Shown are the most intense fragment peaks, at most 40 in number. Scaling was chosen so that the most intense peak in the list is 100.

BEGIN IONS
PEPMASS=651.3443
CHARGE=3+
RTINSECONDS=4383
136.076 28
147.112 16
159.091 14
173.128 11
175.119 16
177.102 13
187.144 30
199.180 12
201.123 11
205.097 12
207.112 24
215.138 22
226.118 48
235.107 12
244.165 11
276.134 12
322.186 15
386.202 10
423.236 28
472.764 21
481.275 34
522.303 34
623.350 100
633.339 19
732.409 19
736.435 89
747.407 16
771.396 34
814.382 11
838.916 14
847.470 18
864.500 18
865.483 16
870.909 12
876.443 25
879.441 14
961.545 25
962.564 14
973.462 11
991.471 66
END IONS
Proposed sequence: VGFKDSLEDPQLTVFTR
Certainty: very high, 99%
Modified residues: none
Calculated mass: 1951.0051 Da
Mass error: +3.1 ppm
Explained intensity: 68%
Precursor neutral mass: 1951.011 Da
Ions assigned: {"173.13": "internal SL-28", "175.12": "y1", "177.10": "internal GF-28", "187.14": "internal LT-28", "201.12": "internal SL", "205.10": "internal GF", "215.14": "internal LT", "226.12": "internal PQ", "423.24": "y3", "472.76": "y8-17^2", "481.28": "y8^2", "522.30": "y4", "623.35": "y5", "736.44": "y6", "747.41": "b7", "847.47": "y7-17", "864.50": "y7", "876.44": "b8", "961.55": "y8", "973.46": "b9-18", "991.47": "b9"}

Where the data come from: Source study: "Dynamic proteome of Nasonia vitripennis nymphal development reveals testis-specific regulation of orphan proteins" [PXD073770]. Material from Nasonia vitripennis was analysed. Digestion was done with trypsin. MS instrument: Q Exactive HF.